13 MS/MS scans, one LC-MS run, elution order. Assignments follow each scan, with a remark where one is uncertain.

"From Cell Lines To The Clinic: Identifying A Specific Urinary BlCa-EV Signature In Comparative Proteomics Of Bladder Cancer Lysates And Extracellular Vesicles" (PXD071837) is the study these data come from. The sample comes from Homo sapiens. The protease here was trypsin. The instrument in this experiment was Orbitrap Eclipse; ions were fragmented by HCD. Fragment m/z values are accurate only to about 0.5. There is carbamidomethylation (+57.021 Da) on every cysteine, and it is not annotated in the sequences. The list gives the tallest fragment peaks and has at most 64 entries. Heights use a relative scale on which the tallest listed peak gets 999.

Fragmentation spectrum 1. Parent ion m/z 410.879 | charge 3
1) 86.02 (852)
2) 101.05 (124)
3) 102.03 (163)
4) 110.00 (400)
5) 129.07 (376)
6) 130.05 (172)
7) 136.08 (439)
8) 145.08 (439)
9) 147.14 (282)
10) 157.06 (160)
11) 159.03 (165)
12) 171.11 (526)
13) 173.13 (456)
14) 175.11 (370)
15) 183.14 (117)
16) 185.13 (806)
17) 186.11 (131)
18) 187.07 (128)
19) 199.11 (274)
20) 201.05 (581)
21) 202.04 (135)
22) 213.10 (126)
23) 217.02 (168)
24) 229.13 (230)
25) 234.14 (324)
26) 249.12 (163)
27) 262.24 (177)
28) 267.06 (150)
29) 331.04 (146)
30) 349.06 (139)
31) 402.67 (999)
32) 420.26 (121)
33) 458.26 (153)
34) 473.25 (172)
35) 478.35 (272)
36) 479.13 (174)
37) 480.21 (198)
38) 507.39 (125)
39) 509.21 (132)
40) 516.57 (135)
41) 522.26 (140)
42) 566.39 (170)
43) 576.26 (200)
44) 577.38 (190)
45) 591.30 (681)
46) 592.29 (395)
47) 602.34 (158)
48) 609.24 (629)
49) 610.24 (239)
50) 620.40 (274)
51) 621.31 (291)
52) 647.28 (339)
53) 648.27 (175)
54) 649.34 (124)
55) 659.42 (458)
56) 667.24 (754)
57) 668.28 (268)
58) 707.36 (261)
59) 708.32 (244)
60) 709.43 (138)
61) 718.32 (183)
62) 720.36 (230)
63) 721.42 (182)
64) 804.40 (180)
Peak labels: y7 2+ 402.67, y6 667.24, a2 171.11, y2 2+ 145.08, immonium Y 136.08, immonium H 110.00, y1 175.11, b6 621.31, b2 199.11, y6 M+1 668.28, y7 804.40, y10 2+ 566.39, y1-H2O 157.06, y9 2+ 516.57, y4 509.21
Suggested sequence: VVVEHGTYGNR [near certain]
PTMs: none; Neutral mass: 1229.615 Da

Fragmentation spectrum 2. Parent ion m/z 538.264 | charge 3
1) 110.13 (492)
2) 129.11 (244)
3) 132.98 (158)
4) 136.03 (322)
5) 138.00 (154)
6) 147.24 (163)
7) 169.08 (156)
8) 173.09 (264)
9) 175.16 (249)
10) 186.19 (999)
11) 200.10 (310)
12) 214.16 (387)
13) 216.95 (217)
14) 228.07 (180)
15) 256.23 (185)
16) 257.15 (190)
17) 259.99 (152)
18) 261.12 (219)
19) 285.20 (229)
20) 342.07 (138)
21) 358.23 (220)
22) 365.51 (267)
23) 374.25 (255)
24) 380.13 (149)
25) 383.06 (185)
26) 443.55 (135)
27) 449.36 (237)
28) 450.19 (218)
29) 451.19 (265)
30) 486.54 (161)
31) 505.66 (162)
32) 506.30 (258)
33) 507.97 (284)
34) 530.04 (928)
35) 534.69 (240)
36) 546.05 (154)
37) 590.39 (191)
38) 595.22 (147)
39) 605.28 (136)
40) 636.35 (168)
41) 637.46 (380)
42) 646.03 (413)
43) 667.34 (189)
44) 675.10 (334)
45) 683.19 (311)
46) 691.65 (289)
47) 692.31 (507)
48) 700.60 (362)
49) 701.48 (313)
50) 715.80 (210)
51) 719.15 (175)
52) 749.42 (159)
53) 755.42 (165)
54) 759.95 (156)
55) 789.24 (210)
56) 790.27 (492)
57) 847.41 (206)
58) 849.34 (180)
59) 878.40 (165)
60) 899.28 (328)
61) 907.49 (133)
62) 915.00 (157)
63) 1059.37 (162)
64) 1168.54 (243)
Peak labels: a2 186.19, y9 2+ 530.04, immonium H 110.13, b2 214.16, y12 2+ 700.60, y8 899.28, y6 683.19, b9 2+ 534.69, y2 261.12, y11 2+ 636.35, y1 147.24, y9 1059.37, y5 546.05, b3 342.07
Suggested sequence: NVQLVCSEHGLDNK [near certain]
PTMs: only the fixed ones; Neutral mass: 1611.770 Da

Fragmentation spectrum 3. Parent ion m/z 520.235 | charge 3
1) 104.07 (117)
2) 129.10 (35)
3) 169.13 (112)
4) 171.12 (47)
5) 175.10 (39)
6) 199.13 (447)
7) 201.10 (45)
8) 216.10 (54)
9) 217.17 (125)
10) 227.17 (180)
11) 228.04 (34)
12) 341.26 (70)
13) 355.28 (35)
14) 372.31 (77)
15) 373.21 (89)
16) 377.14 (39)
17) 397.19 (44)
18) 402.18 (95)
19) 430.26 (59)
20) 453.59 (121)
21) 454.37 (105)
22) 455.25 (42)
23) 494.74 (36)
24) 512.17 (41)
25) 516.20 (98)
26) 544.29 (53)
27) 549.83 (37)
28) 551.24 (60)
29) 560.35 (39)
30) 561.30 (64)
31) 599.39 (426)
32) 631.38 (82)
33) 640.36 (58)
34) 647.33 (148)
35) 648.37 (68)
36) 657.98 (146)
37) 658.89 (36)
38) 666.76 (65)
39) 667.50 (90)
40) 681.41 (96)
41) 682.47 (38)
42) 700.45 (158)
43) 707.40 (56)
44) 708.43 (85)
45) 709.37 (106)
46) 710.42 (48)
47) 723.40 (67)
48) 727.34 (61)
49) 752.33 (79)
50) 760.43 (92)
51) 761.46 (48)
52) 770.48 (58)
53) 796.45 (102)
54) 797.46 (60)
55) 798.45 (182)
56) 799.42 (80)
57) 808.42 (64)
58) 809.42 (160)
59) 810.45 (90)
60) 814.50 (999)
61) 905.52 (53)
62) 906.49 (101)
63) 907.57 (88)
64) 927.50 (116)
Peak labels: b2-H2O 227.17, y11 2+ 657.98, a2 217.17, immonium M 104.07, y6 681.41, y7 752.33, y6 2+ 341.26, y12 2+ 723.40, y4 430.26, y5 544.29, y1 175.10, y6 M+1 682.47, y9 2+ 549.83
Suggested sequence: LMSECWAHNPASR [very likely]
PTMs: only the fixed ones; Neutral mass: 1557.683 Da

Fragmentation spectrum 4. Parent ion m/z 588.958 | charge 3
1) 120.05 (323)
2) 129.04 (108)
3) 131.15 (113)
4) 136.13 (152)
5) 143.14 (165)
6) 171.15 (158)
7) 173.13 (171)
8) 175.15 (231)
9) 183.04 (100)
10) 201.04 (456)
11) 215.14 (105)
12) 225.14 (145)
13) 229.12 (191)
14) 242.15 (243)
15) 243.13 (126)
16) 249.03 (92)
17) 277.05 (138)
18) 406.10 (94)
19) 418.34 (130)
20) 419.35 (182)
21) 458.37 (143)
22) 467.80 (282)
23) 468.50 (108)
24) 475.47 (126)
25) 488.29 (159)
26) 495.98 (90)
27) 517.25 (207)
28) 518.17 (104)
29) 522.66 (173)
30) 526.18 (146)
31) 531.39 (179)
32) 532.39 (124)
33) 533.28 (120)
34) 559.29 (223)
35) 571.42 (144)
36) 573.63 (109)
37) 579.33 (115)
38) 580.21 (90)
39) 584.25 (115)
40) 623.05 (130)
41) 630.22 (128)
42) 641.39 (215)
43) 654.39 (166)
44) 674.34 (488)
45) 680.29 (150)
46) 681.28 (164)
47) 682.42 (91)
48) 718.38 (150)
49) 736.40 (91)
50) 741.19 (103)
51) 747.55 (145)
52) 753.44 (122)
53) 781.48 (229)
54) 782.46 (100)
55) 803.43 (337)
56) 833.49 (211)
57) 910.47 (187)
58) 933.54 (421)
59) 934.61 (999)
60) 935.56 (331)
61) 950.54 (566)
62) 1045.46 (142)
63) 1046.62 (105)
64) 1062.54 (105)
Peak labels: y1 175.15, y6 781.48, y4 517.25, y7 910.47, a2 or b3 2+ 143.14, b2 171.15, immonium Y 136.13, y5 680.29, b6 526.18, y3 418.34, b8 753.44, y6 M+1 782.46
Suggested sequence: VANPSGNLTETYVQDR at M+1 [very likely]
PTMs: none; Neutral mass: 1763.852 Da (M+1 peak)

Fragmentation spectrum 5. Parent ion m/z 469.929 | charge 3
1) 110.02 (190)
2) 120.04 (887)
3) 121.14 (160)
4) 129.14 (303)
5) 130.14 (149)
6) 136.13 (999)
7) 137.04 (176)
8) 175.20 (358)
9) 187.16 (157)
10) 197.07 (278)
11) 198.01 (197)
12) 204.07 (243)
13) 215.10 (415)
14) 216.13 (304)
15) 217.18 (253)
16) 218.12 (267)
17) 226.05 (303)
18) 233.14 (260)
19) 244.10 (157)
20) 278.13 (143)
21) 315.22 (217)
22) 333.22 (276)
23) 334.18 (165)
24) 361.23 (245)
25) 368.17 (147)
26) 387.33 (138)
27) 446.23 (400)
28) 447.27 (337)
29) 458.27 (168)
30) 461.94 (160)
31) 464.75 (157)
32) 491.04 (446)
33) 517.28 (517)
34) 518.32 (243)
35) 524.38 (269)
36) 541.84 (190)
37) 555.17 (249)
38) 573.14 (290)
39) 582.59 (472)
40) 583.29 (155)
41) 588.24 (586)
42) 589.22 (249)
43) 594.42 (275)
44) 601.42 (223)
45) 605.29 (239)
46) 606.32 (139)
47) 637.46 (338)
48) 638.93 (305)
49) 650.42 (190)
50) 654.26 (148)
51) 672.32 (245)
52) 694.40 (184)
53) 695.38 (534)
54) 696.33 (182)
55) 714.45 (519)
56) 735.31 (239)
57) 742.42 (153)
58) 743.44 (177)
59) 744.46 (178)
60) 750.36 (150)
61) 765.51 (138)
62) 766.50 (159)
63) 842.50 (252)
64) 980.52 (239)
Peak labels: y10 2+ 582.59, y8 2+ 491.04, y1 175.20, y5 637.46, b2-H2O 226.05, y4 524.38, y8 980.52, b3 315.22, immonium H 110.02, b2 244.10, y3 387.33, y6 765.51
Suggested sequence: NEAISQQLHVLR [near certain]
PTMs: none; Neutral mass: 1406.765 Da

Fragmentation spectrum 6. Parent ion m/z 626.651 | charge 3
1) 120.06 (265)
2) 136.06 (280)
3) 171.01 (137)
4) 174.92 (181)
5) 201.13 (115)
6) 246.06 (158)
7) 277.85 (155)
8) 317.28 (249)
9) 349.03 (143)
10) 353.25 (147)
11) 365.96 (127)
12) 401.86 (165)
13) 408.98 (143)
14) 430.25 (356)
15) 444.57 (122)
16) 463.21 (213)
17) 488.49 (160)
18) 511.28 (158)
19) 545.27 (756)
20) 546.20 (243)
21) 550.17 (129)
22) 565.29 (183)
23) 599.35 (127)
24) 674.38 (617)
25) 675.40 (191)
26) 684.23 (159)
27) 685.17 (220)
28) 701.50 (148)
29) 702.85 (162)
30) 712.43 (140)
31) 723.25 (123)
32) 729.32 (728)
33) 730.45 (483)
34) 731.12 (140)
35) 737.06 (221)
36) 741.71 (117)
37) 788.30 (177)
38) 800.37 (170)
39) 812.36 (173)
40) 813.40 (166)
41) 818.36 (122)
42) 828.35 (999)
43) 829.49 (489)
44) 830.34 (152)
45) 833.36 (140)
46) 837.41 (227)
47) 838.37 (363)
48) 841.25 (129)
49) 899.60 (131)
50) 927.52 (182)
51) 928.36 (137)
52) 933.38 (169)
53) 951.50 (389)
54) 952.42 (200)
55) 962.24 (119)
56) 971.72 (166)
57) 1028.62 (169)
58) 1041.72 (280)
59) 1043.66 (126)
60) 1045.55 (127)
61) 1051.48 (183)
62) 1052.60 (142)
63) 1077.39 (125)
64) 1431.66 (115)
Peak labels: b7 828.35, y5 545.27, b6 729.32, y6 674.38, b7 M+1 829.49, y8 951.50, y4 430.25, immonium Y 136.06, y3 317.28, y5 M+1 546.20, y7 837.41, y8 M+1 952.42, b8 927.52, y2 246.06, b4-H2O 511.28, b8 M+1 928.36, y14 2+ 818.36, b12-NH3 1431.66
Suggested sequence: ENRESLVVNYEDLAAR [near certain]
PTMs: none; Neutral mass: 1876.931 Da

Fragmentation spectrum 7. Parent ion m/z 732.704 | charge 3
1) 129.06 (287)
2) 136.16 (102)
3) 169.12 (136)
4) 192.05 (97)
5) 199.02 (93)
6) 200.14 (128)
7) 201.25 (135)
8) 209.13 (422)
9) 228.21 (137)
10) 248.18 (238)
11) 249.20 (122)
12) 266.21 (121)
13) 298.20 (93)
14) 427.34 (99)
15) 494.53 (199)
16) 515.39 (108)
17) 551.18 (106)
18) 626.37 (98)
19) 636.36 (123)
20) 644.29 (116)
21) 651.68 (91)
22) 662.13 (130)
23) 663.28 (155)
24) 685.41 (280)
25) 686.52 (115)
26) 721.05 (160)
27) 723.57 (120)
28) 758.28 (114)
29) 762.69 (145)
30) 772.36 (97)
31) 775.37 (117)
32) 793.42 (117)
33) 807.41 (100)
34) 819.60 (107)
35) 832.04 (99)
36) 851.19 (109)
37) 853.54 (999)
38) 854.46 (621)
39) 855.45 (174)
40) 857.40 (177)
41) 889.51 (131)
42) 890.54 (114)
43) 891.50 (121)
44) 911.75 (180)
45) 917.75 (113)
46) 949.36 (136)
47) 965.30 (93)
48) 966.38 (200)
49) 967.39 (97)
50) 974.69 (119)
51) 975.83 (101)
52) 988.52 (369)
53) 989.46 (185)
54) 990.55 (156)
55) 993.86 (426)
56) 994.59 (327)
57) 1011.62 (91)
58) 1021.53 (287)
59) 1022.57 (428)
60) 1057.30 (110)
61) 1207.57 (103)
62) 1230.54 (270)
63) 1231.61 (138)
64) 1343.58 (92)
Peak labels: y9 853.54, y9 M+1 854.46, b8 988.52, y7 685.41, b10 1230.54, b8 M+1 989.46, b7 857.40, b12 2+ 721.05, b10 M+1 1231.61, b2 228.21, a2 or y2-H2O 200.14, y7 M+1 686.52, b9 2+ 551.18, y9 2+ 427.34, b11 1343.58
Suggested sequence: ARQQDEEMLELPAPAEVAAK [very likely]
PTMs: none; Neutral mass: 2195.090 Da

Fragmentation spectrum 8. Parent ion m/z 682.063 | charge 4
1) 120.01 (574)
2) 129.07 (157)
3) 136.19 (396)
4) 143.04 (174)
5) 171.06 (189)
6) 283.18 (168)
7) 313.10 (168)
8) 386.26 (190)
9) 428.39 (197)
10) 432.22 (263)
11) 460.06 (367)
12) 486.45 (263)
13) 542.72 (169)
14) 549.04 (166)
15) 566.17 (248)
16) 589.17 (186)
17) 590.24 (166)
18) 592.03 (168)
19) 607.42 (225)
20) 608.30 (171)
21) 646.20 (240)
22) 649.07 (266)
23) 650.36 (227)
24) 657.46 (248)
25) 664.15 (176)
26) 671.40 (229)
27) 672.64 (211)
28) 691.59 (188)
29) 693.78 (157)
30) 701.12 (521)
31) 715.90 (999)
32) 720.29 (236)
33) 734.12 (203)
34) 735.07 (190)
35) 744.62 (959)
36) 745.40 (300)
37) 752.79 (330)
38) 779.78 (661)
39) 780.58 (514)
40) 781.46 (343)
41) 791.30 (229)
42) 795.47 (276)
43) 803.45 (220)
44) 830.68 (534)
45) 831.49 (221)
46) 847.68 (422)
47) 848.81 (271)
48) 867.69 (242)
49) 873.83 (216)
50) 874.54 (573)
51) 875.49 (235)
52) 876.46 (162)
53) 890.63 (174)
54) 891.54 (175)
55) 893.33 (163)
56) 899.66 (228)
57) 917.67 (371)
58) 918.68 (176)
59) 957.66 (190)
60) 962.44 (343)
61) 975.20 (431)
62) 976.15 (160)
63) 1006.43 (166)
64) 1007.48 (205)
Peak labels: y12 2+ 744.62, y13 2+ 779.78, immonium F 120.01, y14 2+ 830.68, y11 2+ or y19-H2O 3+ 701.12, y17 2+ 975.20, y16 2+ 917.67, y10 2+ 657.46, b7-H2O 646.20, b6 607.42, y15 2+ 873.83, b6-H2O 589.17, b7 664.15, b4-H2O 313.10, y9 2+ 592.03, b18 2+ 893.33, y1-H2O 129.07
Suggested sequence: EGSGFEGLDSSTASSMELEELRHEK [very likely]
PTMs: none; Neutral mass: 2724.223 Da

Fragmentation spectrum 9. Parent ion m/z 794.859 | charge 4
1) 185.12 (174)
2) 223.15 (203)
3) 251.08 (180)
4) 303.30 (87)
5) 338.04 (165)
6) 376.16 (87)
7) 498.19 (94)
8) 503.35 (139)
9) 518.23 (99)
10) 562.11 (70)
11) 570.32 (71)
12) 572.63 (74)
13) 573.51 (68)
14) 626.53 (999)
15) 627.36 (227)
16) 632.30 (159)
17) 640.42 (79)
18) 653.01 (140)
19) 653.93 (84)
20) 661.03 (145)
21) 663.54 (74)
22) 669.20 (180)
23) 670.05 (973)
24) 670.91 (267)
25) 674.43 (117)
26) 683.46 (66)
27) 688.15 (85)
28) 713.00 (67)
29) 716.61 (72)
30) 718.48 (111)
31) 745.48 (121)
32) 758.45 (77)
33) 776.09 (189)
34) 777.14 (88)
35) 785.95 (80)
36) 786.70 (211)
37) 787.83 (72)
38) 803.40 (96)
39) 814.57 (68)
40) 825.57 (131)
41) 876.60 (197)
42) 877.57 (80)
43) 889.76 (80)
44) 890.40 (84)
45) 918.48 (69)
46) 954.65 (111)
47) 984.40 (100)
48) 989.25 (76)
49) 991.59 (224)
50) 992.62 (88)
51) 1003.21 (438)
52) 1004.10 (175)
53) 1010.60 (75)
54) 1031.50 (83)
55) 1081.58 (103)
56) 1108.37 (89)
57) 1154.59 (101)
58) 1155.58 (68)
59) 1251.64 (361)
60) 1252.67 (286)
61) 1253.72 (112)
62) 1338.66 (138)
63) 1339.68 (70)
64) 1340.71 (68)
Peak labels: y13 2+ 626.53, y14 2+ 670.05, b13 2+ 776.09, y11 2+ 503.35, b10-H2O 1081.58, y21 2+ 1108.37, y10 918.48
Suggested sequence: [Gln->pyro-Glu]-QLSSNSHPKHCKYSISSSCSSSGDSGGVPR [likely]
Neutral mass: 3175.407 Da

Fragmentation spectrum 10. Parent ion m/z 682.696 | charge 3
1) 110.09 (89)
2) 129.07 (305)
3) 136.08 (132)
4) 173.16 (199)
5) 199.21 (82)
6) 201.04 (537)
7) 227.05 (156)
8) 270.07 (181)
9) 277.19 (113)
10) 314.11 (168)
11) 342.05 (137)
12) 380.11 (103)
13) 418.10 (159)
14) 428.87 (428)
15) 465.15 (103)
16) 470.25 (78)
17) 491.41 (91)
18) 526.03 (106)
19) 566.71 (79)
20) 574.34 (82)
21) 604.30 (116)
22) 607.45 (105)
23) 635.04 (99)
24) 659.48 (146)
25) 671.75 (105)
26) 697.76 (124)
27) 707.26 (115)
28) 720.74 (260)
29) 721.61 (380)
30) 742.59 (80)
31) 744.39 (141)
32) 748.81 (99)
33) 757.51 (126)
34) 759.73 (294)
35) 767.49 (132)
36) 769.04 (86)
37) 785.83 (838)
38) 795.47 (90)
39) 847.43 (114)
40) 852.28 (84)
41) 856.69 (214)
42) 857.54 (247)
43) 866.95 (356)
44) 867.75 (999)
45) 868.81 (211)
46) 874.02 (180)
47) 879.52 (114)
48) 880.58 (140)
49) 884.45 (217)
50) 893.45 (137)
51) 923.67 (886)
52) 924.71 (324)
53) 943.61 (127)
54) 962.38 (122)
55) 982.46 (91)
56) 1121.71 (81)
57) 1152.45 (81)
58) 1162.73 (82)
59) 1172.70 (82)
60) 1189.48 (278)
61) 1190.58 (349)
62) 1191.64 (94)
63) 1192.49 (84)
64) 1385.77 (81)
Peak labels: y16 2+ 923.67, y14 2+ 785.83, b2 201.04, y8 2+ 428.87, y15 2+ 866.95, b10 1190.58, y13 2+ 720.74, y8 856.69, a2 173.16, b3 314.11, b7 893.45, immonium Y 136.08, y9 943.61, b10 M+1 1191.64
Suggested sequence: AEIYEMRPLSPPSLSLSR [very likely]
PTMs: none; Neutral mass: 2045.066 Da

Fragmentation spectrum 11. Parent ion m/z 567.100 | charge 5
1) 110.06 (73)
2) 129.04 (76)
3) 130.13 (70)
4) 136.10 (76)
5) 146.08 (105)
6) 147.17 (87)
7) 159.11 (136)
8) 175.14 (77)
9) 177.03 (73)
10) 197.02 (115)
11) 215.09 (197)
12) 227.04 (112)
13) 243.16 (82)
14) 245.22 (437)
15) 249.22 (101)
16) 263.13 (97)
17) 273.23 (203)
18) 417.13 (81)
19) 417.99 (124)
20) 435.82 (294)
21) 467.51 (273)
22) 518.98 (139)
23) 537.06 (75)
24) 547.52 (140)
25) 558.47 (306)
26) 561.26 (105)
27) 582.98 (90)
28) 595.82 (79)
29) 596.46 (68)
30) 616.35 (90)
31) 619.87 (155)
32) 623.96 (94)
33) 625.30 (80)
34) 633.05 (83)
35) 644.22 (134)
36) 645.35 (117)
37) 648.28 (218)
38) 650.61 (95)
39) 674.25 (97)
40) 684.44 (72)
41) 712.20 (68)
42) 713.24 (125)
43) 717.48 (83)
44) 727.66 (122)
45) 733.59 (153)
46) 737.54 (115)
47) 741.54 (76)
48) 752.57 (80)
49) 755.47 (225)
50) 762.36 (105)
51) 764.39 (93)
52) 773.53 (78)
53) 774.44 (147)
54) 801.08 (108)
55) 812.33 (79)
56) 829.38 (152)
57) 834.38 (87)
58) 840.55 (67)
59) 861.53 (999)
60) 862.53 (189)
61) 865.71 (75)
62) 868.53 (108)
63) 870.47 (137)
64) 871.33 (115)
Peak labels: y13 3+ 467.51, a2 215.09, y15 2+ 829.38, b2 243.16, y7 752.57, y1-H2O 129.04, y8 865.71, immonium H 110.06
Suggested sequence: ELPPISPEHSSEEVHQAVLNLHGIAK [very likely]
PTMs: none; Neutral mass: 2830.464 Da

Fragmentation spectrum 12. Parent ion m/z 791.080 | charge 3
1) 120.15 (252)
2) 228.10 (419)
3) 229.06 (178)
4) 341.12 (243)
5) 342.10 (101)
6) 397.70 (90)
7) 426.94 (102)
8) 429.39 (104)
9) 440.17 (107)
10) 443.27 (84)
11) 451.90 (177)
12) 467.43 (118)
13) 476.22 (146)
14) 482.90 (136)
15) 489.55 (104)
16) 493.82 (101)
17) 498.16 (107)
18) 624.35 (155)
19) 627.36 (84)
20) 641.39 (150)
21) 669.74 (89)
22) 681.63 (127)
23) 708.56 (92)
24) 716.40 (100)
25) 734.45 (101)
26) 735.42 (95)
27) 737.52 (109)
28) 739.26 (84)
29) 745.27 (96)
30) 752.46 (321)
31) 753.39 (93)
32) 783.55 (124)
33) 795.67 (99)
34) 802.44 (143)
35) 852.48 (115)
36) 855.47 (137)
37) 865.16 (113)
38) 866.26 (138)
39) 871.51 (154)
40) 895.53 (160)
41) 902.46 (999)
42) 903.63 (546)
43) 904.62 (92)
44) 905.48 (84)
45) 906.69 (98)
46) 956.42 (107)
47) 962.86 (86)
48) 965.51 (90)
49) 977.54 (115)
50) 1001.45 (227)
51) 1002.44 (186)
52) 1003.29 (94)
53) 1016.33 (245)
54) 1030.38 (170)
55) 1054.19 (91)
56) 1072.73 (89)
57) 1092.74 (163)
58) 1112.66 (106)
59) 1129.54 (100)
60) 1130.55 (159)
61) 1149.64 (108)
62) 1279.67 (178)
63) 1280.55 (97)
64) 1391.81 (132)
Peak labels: y8 902.46, y8 M+1 903.63, b2 228.10, immonium F 120.15, y18 2+ 1016.33, b3 341.12, y9 1001.45, y11 1279.67, y8 2+ 451.90, y10-H2O 1130.55, y4 476.22, b7 737.52, y11 M+1 1280.55, y19 2+ 1072.73
Suggested sequence: VQIPGLENLQMFVPDTLAEEK [very likely]
PTMs: none; Neutral mass: 2370.218 Da

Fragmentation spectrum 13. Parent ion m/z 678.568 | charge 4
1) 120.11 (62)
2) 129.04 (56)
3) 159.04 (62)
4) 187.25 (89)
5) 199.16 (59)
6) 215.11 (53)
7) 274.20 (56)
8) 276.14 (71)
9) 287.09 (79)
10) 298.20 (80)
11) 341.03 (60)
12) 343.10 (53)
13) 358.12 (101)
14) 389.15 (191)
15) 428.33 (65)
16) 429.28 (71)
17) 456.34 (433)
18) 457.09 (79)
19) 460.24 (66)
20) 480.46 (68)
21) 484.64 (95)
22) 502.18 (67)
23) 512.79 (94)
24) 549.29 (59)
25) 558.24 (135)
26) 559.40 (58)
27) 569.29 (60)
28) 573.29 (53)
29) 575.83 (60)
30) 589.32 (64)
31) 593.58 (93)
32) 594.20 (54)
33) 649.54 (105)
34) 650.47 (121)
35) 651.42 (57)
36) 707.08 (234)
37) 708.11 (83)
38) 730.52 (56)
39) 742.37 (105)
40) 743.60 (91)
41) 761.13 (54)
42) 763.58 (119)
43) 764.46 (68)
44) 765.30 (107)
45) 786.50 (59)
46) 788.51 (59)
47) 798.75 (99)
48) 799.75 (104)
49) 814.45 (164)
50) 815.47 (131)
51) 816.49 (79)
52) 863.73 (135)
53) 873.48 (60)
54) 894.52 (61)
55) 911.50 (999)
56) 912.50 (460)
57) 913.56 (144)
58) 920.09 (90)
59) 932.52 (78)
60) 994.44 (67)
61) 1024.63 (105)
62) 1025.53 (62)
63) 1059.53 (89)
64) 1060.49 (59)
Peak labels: y13 2+ or b13 2+ 707.08, b10 2+ 558.24, y12 2+ or b12 2+ 650.47, y7 765.30, b19 2+ 1024.63, y15 2+ 798.75, y11 2+ 593.58, y17-H2O 2+ 920.09, y5 2+ 276.14, immonium F 120.11, y8-H2O 894.52
Suggested sequence: SDESAMSFYPPSLNDASFTLIGFSK [very likely]
PTMs: none; Neutral mass: 2710.243 Da